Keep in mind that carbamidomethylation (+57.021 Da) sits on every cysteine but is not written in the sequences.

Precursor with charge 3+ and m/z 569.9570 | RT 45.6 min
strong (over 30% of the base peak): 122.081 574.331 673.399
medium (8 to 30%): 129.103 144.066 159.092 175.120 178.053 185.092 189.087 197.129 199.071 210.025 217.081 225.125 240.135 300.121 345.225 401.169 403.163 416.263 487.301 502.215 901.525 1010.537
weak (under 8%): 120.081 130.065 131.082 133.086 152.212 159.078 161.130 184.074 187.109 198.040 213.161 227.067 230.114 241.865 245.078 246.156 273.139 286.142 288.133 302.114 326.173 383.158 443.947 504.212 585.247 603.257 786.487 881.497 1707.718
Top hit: DTTTTTWDIVSAAVAR
Confidence: almost certain, 99%
Mods: none; Formula: C73H118N20O27; Theoretical neutral mass: 1706.8475 Da; Precursor error: +1.0 ppm; Share of listed intensity explained: 63%; Stretches of unproven order: D1-T2, T3-W7
Fragment ions: int(SA-CO) (131.082), int(SA) (159.078), imm W (159.092), y1 (175.120), int(VS) (187.109), a2 (189.087), b2-H2O (199.071), int(IV) (213.161), b2 (217.081), int(SAA) (230.114), y2 (246.156), int(TW) (288.133), b3-H2O (300.121), int(WD) (302.114), y3 (345.225), b4-H2O (401.169), int(TWD) (403.163), y4 (416.263), y5 (487.301), b5-H2O (502.215), int(TTWD) (504.212), y6 (574.331), b6-H2O (603.257), y7 (673.399), y8 (786.487), y9 (901.525)

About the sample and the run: Experimental condition: extract: ammonium bicarbonate protein extract, tryptic digest. The digestion used trypsin. Acquired on Q Exactive with HCD.